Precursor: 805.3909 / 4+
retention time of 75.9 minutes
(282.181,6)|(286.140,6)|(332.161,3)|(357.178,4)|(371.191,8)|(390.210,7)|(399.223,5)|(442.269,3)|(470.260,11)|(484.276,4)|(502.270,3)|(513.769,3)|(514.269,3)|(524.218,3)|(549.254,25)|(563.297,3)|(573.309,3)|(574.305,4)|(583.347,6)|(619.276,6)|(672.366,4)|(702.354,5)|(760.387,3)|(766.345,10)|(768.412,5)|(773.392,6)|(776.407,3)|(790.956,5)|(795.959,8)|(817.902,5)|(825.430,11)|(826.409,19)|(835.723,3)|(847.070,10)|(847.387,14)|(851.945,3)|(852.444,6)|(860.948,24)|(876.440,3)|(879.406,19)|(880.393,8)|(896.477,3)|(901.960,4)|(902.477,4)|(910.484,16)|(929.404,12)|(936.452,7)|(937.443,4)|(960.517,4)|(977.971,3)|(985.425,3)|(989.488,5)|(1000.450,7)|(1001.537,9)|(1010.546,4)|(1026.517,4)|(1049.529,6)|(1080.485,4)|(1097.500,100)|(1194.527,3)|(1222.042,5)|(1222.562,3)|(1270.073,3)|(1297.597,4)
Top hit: AIVDALPPPCESACTVPTDVDKWFHHQKN, about even, 60%; alternatively none of these, about even, 40%
Precursor neutral mass: 3217.534 Da
Assigned peaks: 399.22: b4, 442.27: a5, 470.26: b5, 583.35: b6, 817.90: y13-NH3^2, 826.41: y13^2, 847.07: y22^3, 879.41: y23^3, 977.97: y16^2, 1222.56: y9-NH3, 1270.07: y22^2
Looks chimeric with: MKEIAEAYLGKTVTNAVVTVPAYFNDSQR (4+, m/z 804.67): 390.21: y3, 502.27: b4, 573.31: b5, 619.28: y5, 702.35: b6, 766.35: y6, 773.39: b7, 936.45: b8, 1000.45: y8, 1049.53: b9, 1097.50: y9

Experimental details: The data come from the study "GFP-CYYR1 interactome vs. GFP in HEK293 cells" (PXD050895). The sample under study is from Homo sapiens. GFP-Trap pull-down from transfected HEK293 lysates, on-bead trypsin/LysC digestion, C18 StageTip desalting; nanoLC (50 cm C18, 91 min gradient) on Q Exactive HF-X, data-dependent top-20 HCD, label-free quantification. Sample conditions: strain: HEK293; material: cell lysate; extract: GFP-Trap affinity pull-down. Protein digestion was performed with trypsin. Instrument: Q Exactive HF-X, HCD.